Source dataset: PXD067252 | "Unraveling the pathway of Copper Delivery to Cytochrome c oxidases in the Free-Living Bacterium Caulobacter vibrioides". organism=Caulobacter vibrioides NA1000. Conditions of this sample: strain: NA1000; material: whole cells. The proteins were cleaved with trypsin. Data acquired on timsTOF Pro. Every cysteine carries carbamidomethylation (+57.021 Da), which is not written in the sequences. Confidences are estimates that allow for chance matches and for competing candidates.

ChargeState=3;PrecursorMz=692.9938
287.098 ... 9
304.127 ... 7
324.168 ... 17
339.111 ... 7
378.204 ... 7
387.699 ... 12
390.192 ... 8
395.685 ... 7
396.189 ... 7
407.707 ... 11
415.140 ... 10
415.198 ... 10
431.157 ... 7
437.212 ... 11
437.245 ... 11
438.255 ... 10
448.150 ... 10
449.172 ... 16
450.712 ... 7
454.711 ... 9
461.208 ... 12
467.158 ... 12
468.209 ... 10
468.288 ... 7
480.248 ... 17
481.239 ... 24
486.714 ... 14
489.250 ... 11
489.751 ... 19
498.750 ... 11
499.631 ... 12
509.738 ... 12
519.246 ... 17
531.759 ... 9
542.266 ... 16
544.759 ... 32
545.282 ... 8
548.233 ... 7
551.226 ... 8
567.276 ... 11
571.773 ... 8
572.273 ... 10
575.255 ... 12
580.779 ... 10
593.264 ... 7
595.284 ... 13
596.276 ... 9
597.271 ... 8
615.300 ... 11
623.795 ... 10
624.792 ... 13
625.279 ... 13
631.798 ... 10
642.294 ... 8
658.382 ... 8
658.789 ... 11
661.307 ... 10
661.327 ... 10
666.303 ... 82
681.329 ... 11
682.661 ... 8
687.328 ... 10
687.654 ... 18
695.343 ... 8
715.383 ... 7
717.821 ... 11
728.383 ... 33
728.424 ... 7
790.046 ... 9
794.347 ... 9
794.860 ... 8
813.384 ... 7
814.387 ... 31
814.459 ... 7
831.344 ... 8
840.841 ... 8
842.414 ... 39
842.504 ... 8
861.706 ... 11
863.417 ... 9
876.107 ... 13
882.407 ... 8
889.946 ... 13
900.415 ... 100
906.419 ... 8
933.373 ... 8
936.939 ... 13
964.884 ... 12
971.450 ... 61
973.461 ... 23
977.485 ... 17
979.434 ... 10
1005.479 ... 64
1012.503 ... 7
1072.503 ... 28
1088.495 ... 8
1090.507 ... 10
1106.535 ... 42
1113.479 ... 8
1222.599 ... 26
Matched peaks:
480.25: y4
666.30: y6 +AD
813.38: y7 +F
900.42: y8 +S
450.71: y8^2
971.45: y9 +A
1072.50: y10 +T
324.17: b3 +VSH
437.25: b4 +L
728.38: b7 +GFS
842.41: b8 +N
1005.48: b9 +Y
1106.54: b10 +T
882.41: y8-H2O
936.94: y17-H2O^2
544.76: b10-H2O^2
580.78: b11-NH3^2
623.80: b12-H2O^2
977.49: a9
687.33: prec-NH3^3
449.17: int(ADFD)
Suggested sequence: VSHLGFSNYTASFADFDAK
Match probability: 0.99
Other contenders: none close
Formula: C95H133N23O30
Calculated monoisotopic mass: 2075.9589 Da
Error: +0.3 ppm
Explained intensity: 42%
Backbone bonds with an ion: 10 of 18
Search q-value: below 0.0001
Protein match: YceI-like domain protein (CCNA_02692, A0A0H3CB88)
Position in protein: 61-79
Taxon: Caulobacter vibrioides
Order not shown by the fragments: V1-H3, G5-S7, A14-D15, F16-K19